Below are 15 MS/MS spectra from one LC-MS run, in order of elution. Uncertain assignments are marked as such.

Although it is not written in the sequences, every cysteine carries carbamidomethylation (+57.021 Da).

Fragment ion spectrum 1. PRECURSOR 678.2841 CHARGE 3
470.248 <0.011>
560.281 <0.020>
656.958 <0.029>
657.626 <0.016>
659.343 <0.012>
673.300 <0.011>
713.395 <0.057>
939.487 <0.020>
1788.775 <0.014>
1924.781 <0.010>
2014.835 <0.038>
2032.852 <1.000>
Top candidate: M[Oxidation]PEEEDAEM[Oxidation]PEPSPERK
Match probability: 60%
Assignments: 470.248 = y8²⁺; 656.958 = parent-CH4SO³⁺; 713.395 = y6; 939.487 = y8; 1788.775 = y15; 2032.852 = parent

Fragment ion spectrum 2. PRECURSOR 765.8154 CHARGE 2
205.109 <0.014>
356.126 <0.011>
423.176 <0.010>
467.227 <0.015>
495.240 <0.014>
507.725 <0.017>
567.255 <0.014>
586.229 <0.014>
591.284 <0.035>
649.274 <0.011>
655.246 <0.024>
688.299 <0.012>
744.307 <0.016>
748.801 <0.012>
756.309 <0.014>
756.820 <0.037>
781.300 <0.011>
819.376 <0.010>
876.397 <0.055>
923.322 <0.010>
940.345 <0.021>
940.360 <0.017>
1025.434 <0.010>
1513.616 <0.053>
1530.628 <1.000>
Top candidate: [Gln->pyro-Glu]-QGGEYHGNNPEMSK
Match probability: 60%
Assignments: 591.284 = y5; 655.246 = b6; 688.299 = y6-NH3; 756.820 = parent-H2O²⁺; 819.376 = y7; 876.397 = y8; 923.322 = b9-NH3; 940.360 = b9; 1530.628 = parent

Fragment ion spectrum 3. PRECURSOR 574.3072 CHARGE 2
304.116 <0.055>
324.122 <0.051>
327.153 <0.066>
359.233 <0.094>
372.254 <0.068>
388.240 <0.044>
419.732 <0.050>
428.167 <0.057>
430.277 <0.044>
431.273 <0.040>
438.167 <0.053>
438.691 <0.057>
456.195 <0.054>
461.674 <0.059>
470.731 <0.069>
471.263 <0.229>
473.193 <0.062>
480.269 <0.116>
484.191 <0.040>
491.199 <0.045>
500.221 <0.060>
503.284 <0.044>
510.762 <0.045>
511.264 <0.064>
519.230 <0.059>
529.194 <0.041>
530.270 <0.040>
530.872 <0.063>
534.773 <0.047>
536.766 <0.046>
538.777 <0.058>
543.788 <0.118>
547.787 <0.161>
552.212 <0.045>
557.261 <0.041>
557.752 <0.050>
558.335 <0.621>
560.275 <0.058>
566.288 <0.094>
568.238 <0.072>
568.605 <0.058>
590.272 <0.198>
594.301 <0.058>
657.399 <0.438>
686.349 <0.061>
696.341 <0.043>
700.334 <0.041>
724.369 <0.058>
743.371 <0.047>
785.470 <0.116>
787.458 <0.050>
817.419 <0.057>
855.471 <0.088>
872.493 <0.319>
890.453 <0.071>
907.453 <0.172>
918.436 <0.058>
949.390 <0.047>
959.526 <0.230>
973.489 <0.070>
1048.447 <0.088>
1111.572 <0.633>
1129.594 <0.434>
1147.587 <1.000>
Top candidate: STSSQVQAAIR
Match probability: 99%
Modifications: none
Cleavages seen: 8 of 10
Residues the ladder does not order: S1-T2, A9-I10
Assignments: 359.233 = y3; 430.277 = y4; 471.263 = y9-H2O²⁺; 473.193 = b5-H2O; 480.269 = y9²⁺; 558.335 = y5; 590.272 = b6; 657.399 = y6; 700.334 = b7-H2O; 785.470 = y7; 855.471 = y8-NH3; 872.493 = y8; 959.526 = y9; 973.489 = b10

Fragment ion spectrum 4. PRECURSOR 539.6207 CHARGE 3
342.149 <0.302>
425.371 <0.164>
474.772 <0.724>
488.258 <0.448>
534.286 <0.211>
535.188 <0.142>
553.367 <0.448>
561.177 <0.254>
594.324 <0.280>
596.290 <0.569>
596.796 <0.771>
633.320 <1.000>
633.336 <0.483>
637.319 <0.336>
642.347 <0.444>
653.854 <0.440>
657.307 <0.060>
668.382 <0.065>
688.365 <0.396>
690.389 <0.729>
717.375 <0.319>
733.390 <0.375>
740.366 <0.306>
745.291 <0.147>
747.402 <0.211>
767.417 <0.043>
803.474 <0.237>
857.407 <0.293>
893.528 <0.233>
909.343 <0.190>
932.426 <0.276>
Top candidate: QLALTDDKVVNGESK
Match probability: 90%
Modifications: none
Cleavages seen: 4 of 14
Residues the ladder does not order: Q1-L2, A3-L4, T5-D6, D7-V9, V10-K15
Assignments: 488.258 = y9²⁺; 596.290 = y11²⁺; 596.796 = y11²⁺ isotope; 633.320 = y6; 642.347 = b6; 688.365 = y13²⁺

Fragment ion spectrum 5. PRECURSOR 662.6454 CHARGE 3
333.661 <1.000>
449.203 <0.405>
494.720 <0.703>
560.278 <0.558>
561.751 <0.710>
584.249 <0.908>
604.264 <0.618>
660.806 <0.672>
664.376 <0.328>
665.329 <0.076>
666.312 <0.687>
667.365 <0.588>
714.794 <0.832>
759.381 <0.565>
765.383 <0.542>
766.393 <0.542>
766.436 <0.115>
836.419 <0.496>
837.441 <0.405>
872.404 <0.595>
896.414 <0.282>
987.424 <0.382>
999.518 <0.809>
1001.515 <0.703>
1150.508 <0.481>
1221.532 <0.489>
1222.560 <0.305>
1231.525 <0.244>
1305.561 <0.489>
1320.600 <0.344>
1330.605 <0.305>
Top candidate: ITREEQDDYAVQSFER
Match probability: 90%
Modifications: none
Cleavages seen: 5 of 15
Residues the ladder does not order: I1-D7, Q12-R16
Assignments: 333.661 = y5²⁺; 449.203 = DYAV internal; 660.806 = b11²⁺; 666.312 = y5; 765.383 = y6; 766.393 = y6 isotope; 836.419 = y7; 872.404 = b7; 987.424 = b8; 1150.508 = b9; 1221.532 = b10; 1320.600 = b11

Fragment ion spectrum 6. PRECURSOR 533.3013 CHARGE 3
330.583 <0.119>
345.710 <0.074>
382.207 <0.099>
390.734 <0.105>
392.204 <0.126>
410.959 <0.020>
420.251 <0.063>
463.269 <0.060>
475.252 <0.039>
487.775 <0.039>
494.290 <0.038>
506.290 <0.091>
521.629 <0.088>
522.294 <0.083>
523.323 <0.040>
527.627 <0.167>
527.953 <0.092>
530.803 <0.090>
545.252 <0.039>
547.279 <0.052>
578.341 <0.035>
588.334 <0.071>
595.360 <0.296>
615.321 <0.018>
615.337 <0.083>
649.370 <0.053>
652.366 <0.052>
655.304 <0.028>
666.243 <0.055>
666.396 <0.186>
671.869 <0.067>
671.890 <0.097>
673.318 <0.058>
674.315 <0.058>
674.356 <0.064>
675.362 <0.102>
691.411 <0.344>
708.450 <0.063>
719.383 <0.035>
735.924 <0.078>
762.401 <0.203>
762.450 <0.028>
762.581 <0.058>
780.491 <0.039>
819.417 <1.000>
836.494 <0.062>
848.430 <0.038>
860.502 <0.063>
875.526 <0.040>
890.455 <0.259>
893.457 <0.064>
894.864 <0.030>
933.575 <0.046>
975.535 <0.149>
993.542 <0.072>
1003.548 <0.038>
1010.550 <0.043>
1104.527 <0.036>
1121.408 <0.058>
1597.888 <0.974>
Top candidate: QKLPQLAGSSIEGAAK
Match probability: 90%
Modifications: none
Cleavages seen: 7 of 15
Residues the ladder does not order: Q1-Q5, E12-K16
Assignments: 475.252 = y5; 527.627 = parent-NH3³⁺; 578.341 = b5-NH3; 588.334 = y6; 595.360 = b5; 675.362 = y7; 691.411 = b6-NH3; 708.450 = b6; 762.401 = y8; 762.450 = b7-NH3; 819.417 = y9; 836.494 = b8; 890.455 = y10; 993.542 = b10-NH3; 1003.548 = y11; 1010.550 = b10; 1597.888 = parent

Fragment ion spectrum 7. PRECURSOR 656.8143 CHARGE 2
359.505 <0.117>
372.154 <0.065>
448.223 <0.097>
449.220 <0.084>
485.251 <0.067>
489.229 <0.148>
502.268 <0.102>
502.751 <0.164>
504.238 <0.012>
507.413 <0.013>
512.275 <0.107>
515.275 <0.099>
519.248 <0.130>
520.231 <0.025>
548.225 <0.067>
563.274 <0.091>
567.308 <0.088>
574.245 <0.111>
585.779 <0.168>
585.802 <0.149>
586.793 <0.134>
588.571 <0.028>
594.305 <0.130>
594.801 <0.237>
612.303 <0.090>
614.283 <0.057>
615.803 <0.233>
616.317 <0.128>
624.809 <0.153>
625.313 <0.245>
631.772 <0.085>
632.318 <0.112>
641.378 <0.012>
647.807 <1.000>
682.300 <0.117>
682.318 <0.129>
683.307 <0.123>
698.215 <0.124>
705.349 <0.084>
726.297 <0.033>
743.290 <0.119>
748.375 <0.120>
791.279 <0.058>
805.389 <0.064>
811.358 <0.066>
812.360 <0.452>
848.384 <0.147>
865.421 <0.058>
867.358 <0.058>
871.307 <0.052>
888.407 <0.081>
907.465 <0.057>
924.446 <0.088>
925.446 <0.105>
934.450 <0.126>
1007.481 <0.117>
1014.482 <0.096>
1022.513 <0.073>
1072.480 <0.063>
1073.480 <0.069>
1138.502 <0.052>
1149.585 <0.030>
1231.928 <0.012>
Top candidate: QLM[Oxidation]LEYAGSER
Match probability: 99%
Modifications: oxidation on M3
Cleavages seen: 6 of 10
Residues the ladder does not order: Q1-M3, G8-E10
Assignments: 372.154 = b3-NH3; 448.223 = y4; 485.251 = b4-NH3; 502.268 = b4; 519.248 = y5; 614.283 = b5-NH3; 647.807 = parent-H2O²⁺; 682.318 = y6; 811.358 = y7; 848.384 = b7-NH3; 865.421 = b7; 924.446 = y8; 1007.481 = y9-CH4SO; 1138.502 = b10

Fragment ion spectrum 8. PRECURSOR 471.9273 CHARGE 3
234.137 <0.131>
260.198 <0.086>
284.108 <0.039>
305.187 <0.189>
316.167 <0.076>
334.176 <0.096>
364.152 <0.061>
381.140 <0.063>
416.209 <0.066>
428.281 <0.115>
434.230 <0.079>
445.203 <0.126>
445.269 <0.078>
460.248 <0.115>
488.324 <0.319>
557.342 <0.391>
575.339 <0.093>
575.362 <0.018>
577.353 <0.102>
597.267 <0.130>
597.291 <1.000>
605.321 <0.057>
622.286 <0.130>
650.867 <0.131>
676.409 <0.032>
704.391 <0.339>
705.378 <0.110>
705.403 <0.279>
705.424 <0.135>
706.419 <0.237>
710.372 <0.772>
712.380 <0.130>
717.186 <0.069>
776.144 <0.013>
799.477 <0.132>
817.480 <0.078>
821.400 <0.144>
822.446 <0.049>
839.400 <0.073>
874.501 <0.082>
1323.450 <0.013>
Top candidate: KLVFSELYEASK
Match probability: 99%
Modifications: none
Cleavages seen: 6 of 11
Residues the ladder does not order: K1-F4, A10-K12
Assignments: 305.187 = y3; 316.167 = VFS-H2O internal; 334.176 = VFS internal; 364.152 = FSE internal; 416.209 = y4-H2O; 434.230 = y4; 488.324 = b4; 557.342 = b5-H2O; 575.362 = b5; 597.291 = y5; 676.409 = a6; 704.391 = b6; 710.372 = y6; 799.477 = b7-H2O; 817.480 = b7; 821.400 = y7-H2O; 839.400 = y7

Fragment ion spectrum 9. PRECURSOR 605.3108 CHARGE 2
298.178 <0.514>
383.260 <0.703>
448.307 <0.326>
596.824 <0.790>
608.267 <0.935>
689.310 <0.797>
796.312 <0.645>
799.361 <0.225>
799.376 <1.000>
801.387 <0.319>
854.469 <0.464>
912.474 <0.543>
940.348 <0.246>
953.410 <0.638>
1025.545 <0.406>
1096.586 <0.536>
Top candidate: SPLLYNEAFR
Match probability: 90%
Modifications: none
Cleavages seen: 3 of 9
Residues the ladder does not order: S1-P2, Y5-R10
Assignments: 298.178 = b3; 799.376 = y6; 912.474 = y7; 1025.545 = y8

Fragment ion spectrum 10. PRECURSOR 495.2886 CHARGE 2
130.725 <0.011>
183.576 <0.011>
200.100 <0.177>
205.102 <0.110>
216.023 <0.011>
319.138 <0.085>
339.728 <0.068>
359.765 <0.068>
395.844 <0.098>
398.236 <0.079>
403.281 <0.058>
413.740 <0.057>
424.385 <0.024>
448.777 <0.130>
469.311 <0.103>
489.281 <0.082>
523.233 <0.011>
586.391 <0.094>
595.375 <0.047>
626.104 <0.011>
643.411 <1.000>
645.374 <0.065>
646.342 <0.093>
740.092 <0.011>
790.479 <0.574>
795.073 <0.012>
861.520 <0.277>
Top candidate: GAAFGLAGVVK
Match probability: 90%
Modifications: none
Cleavages seen: 4 of 10
Residues the ladder does not order: G1-A2, L6-K11
Assignments: 200.100 = b3; 586.391 = y6; 643.411 = y7; 790.479 = y8; 861.520 = y9

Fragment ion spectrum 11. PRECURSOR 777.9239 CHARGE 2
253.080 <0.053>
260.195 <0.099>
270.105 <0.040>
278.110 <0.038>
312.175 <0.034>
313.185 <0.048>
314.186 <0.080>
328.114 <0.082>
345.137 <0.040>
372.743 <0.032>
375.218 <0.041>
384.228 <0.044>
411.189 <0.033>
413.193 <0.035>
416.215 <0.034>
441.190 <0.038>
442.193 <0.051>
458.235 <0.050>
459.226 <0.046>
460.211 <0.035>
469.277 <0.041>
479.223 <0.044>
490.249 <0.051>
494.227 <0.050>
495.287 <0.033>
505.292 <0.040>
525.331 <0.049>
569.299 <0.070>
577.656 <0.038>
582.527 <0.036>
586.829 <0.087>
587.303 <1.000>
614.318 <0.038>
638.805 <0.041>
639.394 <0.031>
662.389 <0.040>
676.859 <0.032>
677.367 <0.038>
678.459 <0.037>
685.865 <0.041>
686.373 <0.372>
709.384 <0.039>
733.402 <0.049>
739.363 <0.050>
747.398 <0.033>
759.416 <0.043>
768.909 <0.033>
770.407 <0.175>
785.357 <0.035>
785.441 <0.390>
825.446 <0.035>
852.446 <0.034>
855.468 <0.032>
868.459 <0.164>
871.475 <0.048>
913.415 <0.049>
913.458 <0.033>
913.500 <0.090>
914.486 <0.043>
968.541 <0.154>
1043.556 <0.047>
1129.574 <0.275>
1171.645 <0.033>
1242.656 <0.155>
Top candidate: ALQLSEQVVPDDLK
Match probability: 99%
Modifications: none
Cleavages seen: 9 of 13
Residues the ladder does not order: A1-L2, S5-E6, L13-K14
Assignments: 260.195 = y2; 313.185 = b3; 328.114 = PDD internal; 490.249 = y4; 495.287 = b5-H2O; 569.299 = y5-H2O; 587.303 = y5; 676.859 = y12-H2O²⁺; 677.367 = y12-H2O²⁺ isotope; 685.865 = y12²⁺; 686.373 = y6; 733.402 = y13-H2O²⁺; 768.909 = parent-H2O²⁺; 770.407 = b7; 785.441 = y7; 852.446 = b8-NH3; 913.500 = y8; 968.541 = b9; 1129.574 = y10; 1242.656 = y11

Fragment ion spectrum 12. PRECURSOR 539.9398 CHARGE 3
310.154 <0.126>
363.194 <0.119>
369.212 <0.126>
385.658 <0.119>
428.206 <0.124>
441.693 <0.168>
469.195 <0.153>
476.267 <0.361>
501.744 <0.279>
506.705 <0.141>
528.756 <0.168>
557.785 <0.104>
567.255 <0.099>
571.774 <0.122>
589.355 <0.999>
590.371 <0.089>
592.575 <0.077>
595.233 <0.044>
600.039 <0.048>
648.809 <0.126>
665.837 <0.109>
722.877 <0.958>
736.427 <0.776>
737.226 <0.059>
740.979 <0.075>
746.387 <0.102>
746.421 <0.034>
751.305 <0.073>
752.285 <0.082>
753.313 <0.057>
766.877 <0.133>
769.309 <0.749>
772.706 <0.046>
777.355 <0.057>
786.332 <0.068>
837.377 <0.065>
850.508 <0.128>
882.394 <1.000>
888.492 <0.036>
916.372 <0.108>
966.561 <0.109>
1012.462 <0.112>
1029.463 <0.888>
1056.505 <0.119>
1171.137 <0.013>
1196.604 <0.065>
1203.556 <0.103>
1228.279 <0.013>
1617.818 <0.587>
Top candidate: SSLNHDDIFILDTK
Match probability: 90%
Modifications: none
Cleavages seen: 6 of 13
Residues the ladder does not order: S1-L3, N4-D7, D12-K14
Assignments: 363.194 = y3; 441.693 = b8²⁺; 476.267 = y4; 571.774 = b10²⁺; 589.355 = y5; 665.837 = y11²⁺; 736.427 = y6; 751.305 = b7-H2O; 752.285 = b7-NH3; 769.309 = b7; 882.394 = b8; 1029.463 = b9; 1617.818 = parent

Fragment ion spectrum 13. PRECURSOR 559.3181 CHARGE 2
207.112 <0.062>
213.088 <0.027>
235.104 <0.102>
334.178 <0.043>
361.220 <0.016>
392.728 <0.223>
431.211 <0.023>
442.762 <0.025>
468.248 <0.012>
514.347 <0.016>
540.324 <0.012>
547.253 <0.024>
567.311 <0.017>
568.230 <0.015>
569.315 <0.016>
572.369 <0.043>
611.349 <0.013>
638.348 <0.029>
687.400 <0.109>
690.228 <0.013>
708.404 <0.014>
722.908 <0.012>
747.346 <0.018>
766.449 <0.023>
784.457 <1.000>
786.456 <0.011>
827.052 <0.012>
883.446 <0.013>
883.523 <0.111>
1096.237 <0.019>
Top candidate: SFVPDLVAAAK
Match probability: 90%
Modifications: none
Cleavages seen: 4 of 10
Residues the ladder does not order: S1-F2, L6-K11
Assignments: 207.112 = a2; 213.088 = PD internal; 235.104 = b2; 334.178 = b3; 392.728 = y8²⁺; 567.311 = PDLVAA internal; 572.369 = y6; 687.400 = y7; 766.449 = y8-H2O; 784.457 = y8; 883.523 = y9

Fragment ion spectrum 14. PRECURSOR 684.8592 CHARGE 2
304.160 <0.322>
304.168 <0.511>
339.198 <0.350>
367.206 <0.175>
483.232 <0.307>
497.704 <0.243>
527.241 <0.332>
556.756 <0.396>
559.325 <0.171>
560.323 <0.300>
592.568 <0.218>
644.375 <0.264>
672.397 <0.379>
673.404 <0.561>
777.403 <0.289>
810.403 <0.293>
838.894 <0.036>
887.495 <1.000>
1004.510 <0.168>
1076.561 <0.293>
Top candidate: [Gln->pyro-Glu]-QAALDSGALAIAER
Match probability: 90%
Modifications: cyclisation to pyroglutamate on the N-terminus
Cleavages seen: 4 of 13
Residues the ladder does not order: Q1-D5, S6-A8, A10-A12, E13-R14
Assignments: 304.160 = y2; 559.325 = y5; 672.397 = y6; 810.403 = b9; 887.495 = y9

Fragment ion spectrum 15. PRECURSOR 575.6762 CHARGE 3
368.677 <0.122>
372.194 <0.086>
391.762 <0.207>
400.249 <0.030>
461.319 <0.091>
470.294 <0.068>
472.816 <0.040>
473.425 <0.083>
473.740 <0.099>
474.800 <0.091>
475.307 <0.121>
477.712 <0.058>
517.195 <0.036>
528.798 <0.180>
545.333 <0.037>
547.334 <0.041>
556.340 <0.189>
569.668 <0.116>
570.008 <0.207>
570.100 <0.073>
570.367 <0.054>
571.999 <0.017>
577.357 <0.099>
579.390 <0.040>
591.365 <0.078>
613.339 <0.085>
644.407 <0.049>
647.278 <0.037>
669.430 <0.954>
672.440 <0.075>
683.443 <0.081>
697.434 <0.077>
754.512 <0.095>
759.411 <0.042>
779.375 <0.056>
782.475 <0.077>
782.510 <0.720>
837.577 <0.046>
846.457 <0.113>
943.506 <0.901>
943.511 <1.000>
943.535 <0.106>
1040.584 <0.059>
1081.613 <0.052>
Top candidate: AKGVSLLLPSDVVIADK
Match probability: 90%
Modifications: none
Cleavages seen: 7 of 16
Residues the ladder does not order: A1-L6, V13-K17
Assignments: 391.762 = b8²⁺; 474.800 = b10-H2O²⁺; 528.798 = y10²⁺; 545.333 = y5; 556.340 = b6; 569.668 = parent-H2O³⁺; 570.008 = parent-NH3³⁺; 644.407 = y6; 669.430 = b7; 759.411 = y7; 782.510 = b8; 846.457 = y8; 943.511 = y9; 1081.613 = b11

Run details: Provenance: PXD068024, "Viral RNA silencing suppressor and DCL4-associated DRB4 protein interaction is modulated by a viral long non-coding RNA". This one is from Nicotiana benthamiana. Agroinfiltrated leaves; biotin 200 µM for 6 h; RIPA lysis, desalting, streptavidin bead enrichment, on-bead trypsin digestion; nanoElute 2 with timsTOF Pro 2, DDA. Anti-Flag immunoprecipitation runs on Q Exactive Plus. Sample details: material: leaf; treatment: TurboID-EYFP-p14 (bait); extract: streptavidin enrichment of biotinylated proteins; dose: 200 µM biotin; time: 40 h post-infiltration plus 6 h biotin; method: timsTOF Pro 2, DDA. The digesting enzyme was trypsin.